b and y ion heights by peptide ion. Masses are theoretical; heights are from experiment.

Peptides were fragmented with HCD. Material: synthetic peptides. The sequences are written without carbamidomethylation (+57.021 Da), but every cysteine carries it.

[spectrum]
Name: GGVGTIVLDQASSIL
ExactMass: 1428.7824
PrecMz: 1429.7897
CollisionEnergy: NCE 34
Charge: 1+
m=214.12;h=36 = b3
m=271.14;h=23 = b4
m=372.19;h=66 = b5
m=485.27;h=100 = b6
m=584.34;h=83 = b7
m=697.42;h=19 = b8
m=812.45;h=15 = b9
m=940.51;h=22 = b10
m=1011.55;h=23 = b11

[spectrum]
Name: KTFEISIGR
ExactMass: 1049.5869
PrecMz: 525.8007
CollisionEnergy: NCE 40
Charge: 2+
m=175.12;h=22 = y1
m=230.15;h=9 = b2
m=232.14;h=10 = y2
m=345.22;h=7 = y3
m=377.22;h=1 = b3
m=432.26;h=37 = y4
m=506.26;h=1 = b4
m=545.34;h=61 = y5
m=674.38;h=43 = y6
m=821.45;h=100 = y7
m=922.50;h=97 = y8

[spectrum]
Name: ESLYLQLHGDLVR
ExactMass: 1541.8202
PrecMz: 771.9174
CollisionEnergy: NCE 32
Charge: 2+
m=175.12;h=21 = y1
m=217.08;h=17 = b2
m=274.19;h=6 = y2
m=330.17;h=38 = b3
m=348.69;h=7 = y6^2
m=387.27;h=31 = y3
m=469.26;h=7 = y8^2
m=493.23;h=18 = b4
m=502.30;h=7 = y4
m=525.81;h=20 = y9^2
m=559.32;h=54 = y5
m=606.31;h=8 = b5
m=607.34;h=29 = y10^2
m=663.88;h=11 = y11^2
m=696.38;h=100 = y6
m=707.40;h=5 = y12^2
m=734.37;h=5 = b6
m=809.46;h=75 = y7
m=847.46;h=2 = b7
m=937.52;h=79 = y8
m=984.51;h=4 = b8
m=1050.61;h=65 = y9
m=1156.56;h=4 = b10
m=1213.67;h=30 = y10
m=1269.65;h=2 = b11
m=1326.75;h=4 = y11
m=1368.72;h=1 = b12

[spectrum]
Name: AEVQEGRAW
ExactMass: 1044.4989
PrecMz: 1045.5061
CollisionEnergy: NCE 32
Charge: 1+
m=201.09;h=27 = b2
m=276.13;h=7 = y2
m=300.16;h=13 = b3
m=428.21;h=21 = b4
m=489.26;h=74 = y4
m=618.30;h=13 = y5
m=770.38;h=74 = b7
m=841.42;h=30 = b8
m=845.43;h=100 = y7

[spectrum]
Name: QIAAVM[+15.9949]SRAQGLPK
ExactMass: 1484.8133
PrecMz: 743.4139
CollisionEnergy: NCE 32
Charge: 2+
m=147.11;h=12 = y1
m=242.15;h=17 = b2
m=244.17;h=100 = y2
m=313.19;h=12 = b3
m=384.22;h=6 = b4
m=414.27;h=7 = y4
m=622.84;h=5 = y12^2
m=856.50;h=5 = y8
m=1003.54;h=9 = y9
m=1102.60;h=10 = y10
m=1242.66;h=34 = b12
m=1244.68;h=21 = y12
m=1357.76;h=6 = y13

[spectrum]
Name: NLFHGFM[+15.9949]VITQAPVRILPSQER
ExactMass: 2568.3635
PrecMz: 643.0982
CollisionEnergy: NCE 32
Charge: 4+
m=175.12;h=5 = y1
m=228.13;h=4 = b2
m=308.66;h=1 = y5^2
m=358.68;h=1 = b6^2
m=375.20;h=1 = b3
m=398.90;h=1 = y10^3
m=432.20;h=12 = b7^2
m=481.73;h=4 = b8^2
m=499.79;h=1 = y8^2
m=512.26;h=2 = b4
m=519.25;h=1 = y4
m=538.27;h=1 = b9^2
m=569.28;h=2 = b5
m=588.80;h=2 = b10^2
m=597.85;h=19 = y10^2
m=616.30;h=10 = y5
m=633.37;h=19 = y11^2
m=697.40;h=26 = y12^2
m=716.35;h=5 = b6
m=729.39;h=1 = y6
m=732.40;h=2 = y19^3
m=747.92;h=100 = y13^2
m=781.42;h=4 = y20^3
m=804.47;h=23 = y14^2
m=842.47;h=1 = y7
m=854.00;h=9 = y15^2
m=863.39;h=14 = b7
m=921.00;h=1 = b16^2
m=962.46;h=17 = b8
m=998.57;h=2 = y8
m=1029.56;h=3 = y18^2
m=1075.54;h=2 = b9

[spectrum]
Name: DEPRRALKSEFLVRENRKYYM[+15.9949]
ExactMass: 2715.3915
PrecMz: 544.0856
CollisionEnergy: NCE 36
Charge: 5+
m=166.05;h=100 = y1
m=245.08;h=16 = b2
m=327.67;h=15 = b5^2
m=329.12;h=17 = y2
m=351.86;h=2 = b9^3
m=363.19;h=5 = b6^2
m=394.88;h=5 = b10^3
m=419.73;h=9 = b7^2
m=443.90;h=6 = b11^3
m=445.71;h=21 = y6^2
m=483.78;h=14 = b8^2
m=512.27;h=20 = y11^3
m=527.29;h=4 = b9^2
m=566.65;h=9 = b14^3
m=584.29;h=3 = y13^3
m=591.81;h=38 = b10^2
m=609.67;h=18 = b15^3
m=637.82;h=6 = y9^2
m=665.35;h=9 = b11^2
m=767.90;h=5 = y11^2

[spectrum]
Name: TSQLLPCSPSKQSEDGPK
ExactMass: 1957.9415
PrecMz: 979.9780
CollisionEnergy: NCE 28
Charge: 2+
m=244.17;h=3 = y2
m=301.19;h=19 = y3
m=317.15;h=23 = b3
m=416.21;h=3 = y4
m=430.23;h=50 = b4
m=543.31;h=17 = b5
m=632.29;h=3 = y6
m=708.82;h=45 = y13^2
m=760.35;h=4 = y7
m=765.37;h=15 = y14^2
m=821.91;h=4 = y15^2
m=1072.53;h=12 = y10
m=1159.56;h=7 = y11
m=1319.59;h=4 = y12
m=1416.64;h=100 = y13
m=1529.73;h=6 = y14
m=1658.77;h=7 = b15
m=1715.79;h=2 = b16

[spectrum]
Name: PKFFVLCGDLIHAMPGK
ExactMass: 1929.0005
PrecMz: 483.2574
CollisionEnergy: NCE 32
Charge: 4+
m=147.11;h=39 = y1
m=204.13;h=21 = y2
m=226.15;h=18 = b2
m=301.19;h=100 = y3
m=320.67;h=13 = y6^2
m=373.22;h=14 = b3
m=377.21;h=9 = y7^2
m=400.20;h=2 = y11^3
m=432.23;h=24 = y4
m=433.75;h=2 = y8^2
m=475.25;h=4 = b8^2
m=491.26;h=5 = y9^2
m=503.26;h=21 = y5
m=519.77;h=24 = y10^2
m=520.29;h=23 = b4
m=599.79;h=23 = y11^2
m=619.36;h=18 = b5
m=640.32;h=41 = y6
m=656.33;h=4 = y12^2
m=714.38;h=18 = b12^2
m=732.44;h=4 = b6
m=753.41;h=14 = y7
m=866.49;h=4 = y8
m=981.52;h=3 = y9
m=1038.54;h=9 = y10